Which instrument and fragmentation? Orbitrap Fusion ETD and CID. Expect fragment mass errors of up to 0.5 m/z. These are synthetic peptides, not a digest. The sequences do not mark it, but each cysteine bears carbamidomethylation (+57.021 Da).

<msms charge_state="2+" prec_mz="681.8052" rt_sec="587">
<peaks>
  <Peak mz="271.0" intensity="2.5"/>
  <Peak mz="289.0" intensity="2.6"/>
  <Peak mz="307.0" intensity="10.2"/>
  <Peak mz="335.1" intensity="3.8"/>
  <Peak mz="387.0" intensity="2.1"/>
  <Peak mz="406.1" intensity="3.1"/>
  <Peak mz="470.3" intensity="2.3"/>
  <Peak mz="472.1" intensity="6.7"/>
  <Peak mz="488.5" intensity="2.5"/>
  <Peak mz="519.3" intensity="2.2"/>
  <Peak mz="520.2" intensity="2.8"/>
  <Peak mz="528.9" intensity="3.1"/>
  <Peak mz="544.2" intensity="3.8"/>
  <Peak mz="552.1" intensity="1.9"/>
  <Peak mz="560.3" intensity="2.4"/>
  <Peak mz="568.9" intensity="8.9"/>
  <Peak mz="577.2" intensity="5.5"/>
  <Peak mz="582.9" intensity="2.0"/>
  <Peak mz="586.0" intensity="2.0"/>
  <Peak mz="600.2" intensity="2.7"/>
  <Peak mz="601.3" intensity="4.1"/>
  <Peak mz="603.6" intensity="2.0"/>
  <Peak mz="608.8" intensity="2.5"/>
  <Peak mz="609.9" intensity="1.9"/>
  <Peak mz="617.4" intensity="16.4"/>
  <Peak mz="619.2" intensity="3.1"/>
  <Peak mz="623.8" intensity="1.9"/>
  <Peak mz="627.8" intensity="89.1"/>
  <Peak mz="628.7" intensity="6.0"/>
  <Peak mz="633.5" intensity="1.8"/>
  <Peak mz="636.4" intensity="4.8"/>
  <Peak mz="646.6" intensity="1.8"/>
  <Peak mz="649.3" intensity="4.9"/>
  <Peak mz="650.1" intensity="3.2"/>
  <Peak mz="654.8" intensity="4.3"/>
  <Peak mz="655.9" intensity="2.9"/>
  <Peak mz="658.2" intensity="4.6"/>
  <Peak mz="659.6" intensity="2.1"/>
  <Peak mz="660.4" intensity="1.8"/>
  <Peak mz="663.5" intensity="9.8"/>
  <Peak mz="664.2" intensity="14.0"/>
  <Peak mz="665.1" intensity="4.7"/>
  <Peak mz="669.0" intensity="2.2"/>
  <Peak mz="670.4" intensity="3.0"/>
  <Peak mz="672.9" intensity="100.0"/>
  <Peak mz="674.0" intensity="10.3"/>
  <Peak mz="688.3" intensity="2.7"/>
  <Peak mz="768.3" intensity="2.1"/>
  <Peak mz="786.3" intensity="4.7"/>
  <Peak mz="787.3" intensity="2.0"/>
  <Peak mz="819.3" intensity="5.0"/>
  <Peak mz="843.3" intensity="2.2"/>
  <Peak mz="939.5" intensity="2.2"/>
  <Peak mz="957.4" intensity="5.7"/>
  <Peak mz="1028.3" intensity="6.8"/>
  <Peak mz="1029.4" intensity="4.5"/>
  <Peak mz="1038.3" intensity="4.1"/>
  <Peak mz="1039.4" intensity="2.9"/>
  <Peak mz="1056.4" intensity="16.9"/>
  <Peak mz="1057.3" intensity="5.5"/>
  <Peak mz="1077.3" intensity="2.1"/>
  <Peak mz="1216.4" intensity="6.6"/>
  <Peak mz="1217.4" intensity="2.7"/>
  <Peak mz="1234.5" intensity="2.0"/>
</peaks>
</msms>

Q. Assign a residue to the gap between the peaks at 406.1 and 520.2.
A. The observed gap, 114.1, agrees with the residue mass of asparagine (N), 114.0.

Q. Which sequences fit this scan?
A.
  EREENQGNVCK - 99%

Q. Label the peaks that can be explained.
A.
y2 307.0
y3 406.1
y4 520.2
b4 544.2
y5-NH3 560.3
y5 577.2
y10(2+) 617.4
b5 658.2
p-H2O(2+) 672.9
y6-NH3 688.3
b6-H2O 768.3
b6 786.3
b6 isotope 787.3
y7 819.3
b7 843.3
b8 957.4
b9-H2O 1038.3
b9 1056.4
b9 isotope 1057.3
y9 1077.3
b10 1216.4
b10 isotope 1217.4

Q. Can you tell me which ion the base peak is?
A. The peak at m/z 672.9 comes from p-H2O(2+), that is, the whole peptide after loss of water.

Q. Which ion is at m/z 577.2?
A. The peak at m/z 577.2 belongs to y5, i.e. the last 5 residues (GNVCK), charge 1+.

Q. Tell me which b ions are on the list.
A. b4, b5, b6, b7, b8, b9 and b10.

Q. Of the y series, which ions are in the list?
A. y2, y3, y4, y5, y7, y9 and y10.